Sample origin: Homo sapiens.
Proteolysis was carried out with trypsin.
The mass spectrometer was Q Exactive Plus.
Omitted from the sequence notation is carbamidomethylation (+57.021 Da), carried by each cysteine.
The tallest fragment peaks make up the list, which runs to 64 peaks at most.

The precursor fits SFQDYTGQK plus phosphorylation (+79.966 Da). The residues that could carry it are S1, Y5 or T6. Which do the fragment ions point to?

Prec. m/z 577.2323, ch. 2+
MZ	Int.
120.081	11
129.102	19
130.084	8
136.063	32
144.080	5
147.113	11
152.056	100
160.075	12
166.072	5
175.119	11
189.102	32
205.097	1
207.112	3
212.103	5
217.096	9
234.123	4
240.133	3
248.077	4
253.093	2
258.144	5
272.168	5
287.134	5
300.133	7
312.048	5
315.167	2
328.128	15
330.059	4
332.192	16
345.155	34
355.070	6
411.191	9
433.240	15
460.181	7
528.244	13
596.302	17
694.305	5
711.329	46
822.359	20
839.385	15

So it is S1: S[Phospho]FQDYTGQK. On the basis of y5 at 596.302, y6 at 711.329 and y7 at 839.385, the site that fits is S1, not Y5. A fit to y4 at 433.240, y5 at 596.302 and y6 at 711.329 is obtained with S1 and not with T6.

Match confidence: very strong
Assigned peaks:
m/z 711.33: y6
m/z 345.16: b3-H3PO4
m/z 822.36: y7-NH3
m/z 129.10: y1-H2O
m/z 596.30: y5
m/z 332.19: y3
m/z 433.24: y4
m/z 839.39: y7
m/z 528.24: prec-H3PO4++
m/z 120.08: Imm-F
m/z 147.11: y1
m/z 411.19: y7-H2O++
m/z 217.10: b2-H3PO4
m/z 130.08: y1-NH3
m/z 460.18: b4-H3PO4
m/z 258.14: y2-NH3
m/z 694.31: y6-NH3
m/z 287.13: int. TGQ
m/z 315.17: y3-NH3